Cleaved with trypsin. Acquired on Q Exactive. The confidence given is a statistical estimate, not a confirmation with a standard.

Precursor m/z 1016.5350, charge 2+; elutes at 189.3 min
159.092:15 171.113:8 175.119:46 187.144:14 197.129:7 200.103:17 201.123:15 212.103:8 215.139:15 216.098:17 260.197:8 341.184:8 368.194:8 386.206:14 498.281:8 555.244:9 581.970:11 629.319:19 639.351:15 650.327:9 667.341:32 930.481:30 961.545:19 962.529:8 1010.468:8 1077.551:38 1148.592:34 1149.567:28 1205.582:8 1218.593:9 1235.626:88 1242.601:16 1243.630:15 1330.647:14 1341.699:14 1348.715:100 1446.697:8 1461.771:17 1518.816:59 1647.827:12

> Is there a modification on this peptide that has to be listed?
No, none to report.

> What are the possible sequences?
#1 LGNTQGIISAFSTIMSVHR - 99%

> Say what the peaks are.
[(171.113, "b2"), (175.119, "y1"), (187.144, "int TI-CO"), (197.129, "int TI-H2O"), (201.123, "int IS"), (215.139, "int TI"), (216.098, "int NT"), (368.194, "b4-H2O"), (386.206, "b4"), (498.281, "y4"), (629.319, "y5"), (667.341, "b7-NH3"), (930.481, "y8"), (1077.551, "y9"), (1148.592, "y10"), (1218.593, "y11-NH3"), (1235.626, "y11"), (1348.715, "y12"), (1461.771, "y13"), (1518.816, "y14")]

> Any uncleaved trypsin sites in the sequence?
Missed cleavages: none.